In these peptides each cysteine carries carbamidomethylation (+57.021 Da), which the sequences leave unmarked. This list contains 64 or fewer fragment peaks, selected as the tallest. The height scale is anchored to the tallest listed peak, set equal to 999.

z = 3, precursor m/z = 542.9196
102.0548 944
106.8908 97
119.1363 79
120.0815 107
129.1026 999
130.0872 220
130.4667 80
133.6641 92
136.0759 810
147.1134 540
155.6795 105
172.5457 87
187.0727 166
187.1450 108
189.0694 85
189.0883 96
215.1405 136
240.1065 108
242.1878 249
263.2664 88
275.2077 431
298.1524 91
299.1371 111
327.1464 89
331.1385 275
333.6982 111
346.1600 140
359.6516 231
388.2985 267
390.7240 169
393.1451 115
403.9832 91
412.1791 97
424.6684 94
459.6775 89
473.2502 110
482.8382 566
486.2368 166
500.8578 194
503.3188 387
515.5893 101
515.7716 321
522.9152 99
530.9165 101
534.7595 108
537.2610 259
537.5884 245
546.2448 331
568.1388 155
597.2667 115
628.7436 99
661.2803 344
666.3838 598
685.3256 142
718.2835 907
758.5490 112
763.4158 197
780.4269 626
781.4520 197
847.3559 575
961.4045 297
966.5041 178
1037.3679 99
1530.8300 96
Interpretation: [+42.0106]-M[+15.9949]RAEDGENYDIKK [99%]
PTMs: acetylation on the N-terminus and oxidation on M1; Molecular formula: C67H107N19O26S; Matched intensity: 61%; Protein match: Tubulin-specific chaperone A (TBCA, O75347); Residues: 40-52; Species: Homo sapiens; Order taken from the database: M1-R2, A3-E4
Assignments: imm. E 102.0548; y_1-H2O 129.1026; y_1-NH3 130.0872; imm. Y 136.0759; y_1 147.1134; int(GE) 187.0727; int(IK) 242.1878; y_2 275.2077; b_5²⁺ 331.1385; y_5²⁺ 333.6982; b_2 346.1600; b_6²⁺ 359.6516; y_3 388.2985; y_6²⁺ 390.7240; int(NYD) 393.1451; y_4 503.3188; b_4 546.2448; y_10-NH3²⁺ 597.2667; b_5 661.2803; y_5 666.3838; b_6 718.2835; y_6-NH3 763.4158; y_6 780.4269; y_8 966.5041

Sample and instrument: Source species: Homo sapiens. Protease for the digest: trypsin. Peptides were fragmented with HCD.